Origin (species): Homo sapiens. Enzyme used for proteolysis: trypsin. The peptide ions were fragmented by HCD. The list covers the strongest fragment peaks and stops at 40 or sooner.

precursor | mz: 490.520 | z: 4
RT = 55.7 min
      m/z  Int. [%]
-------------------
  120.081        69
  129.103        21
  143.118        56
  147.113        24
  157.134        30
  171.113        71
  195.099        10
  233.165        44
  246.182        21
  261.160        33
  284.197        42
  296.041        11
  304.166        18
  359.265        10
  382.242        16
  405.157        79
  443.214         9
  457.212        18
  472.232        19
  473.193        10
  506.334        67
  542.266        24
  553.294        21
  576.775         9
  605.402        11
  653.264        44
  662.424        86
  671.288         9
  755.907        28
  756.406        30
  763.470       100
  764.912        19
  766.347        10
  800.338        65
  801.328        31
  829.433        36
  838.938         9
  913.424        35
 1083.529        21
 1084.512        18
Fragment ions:
y1 +K: 147.113
y2 +V: 246.182
y3 +L: 359.265
y4 +F: 506.334
y5 +V: 605.402
y6 +G: 662.424
y7 +T: 763.470
y7++: 382.242
y15++: 764.912
b2 +VA: 171.113
b3 +I: 284.197
b11: 1083.529
b11++: 542.266
y1-H2O: 129.103
y15-H2O++: 755.907
y15-NH3++: 756.406
y16-H2O++: 829.433
a2: 143.118
int. IF-CO: 233.165
int. IF: 261.160
int. GVF: 304.166
imm(F): 120.081
Plausible peptides:
- VAIFGGTHGNELTGVFLVK, 0.90
Mods: none | Monoisotopic mass: 1958.0625 Da | Protein: Aspartoacylase (ASPA, P45381) | Residues: 14-32 | Organism: Homo sapiens | Measured neutral mass: 1958.051 Da | Residues whose order the peaks leave open: V1-A2, G5-E11